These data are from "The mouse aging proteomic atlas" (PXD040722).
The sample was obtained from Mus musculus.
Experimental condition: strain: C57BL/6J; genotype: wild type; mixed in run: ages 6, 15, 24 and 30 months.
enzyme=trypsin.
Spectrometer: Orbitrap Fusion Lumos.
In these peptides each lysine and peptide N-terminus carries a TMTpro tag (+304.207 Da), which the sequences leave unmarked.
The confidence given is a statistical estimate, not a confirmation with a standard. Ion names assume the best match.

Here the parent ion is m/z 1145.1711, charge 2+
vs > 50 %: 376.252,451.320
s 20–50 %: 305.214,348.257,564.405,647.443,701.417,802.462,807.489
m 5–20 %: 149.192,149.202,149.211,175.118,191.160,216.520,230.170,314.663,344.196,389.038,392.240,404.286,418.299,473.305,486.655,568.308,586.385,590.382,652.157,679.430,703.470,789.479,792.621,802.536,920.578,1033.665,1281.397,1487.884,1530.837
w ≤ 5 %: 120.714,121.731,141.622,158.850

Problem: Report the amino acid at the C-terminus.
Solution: Lysine (K).

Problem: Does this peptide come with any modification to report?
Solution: No.

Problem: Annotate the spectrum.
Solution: y1 at 451.32, y2 at 564.41, y3 at 679.43, y4 at 807.49, y5 at 920.58, y6 at 1033.67, y10 at 1487.88, b1 at 376.25, b2 at 473.31, b3 at 586.39, b4 at 701.42, b5 at 802.46, y4-H2O at 789.48, a1 at 348.26, internal PTQQL at 568.31, cleaved tag at 305.21

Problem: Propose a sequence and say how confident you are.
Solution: APIDTPTQQLIQDIK [99%]

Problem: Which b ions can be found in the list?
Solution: b1, b2, b3, b4 and b5.

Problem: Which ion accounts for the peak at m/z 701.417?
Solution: m/z 701.417 is labelled b4, which refers to the first 4 residues (APID), charge 1+.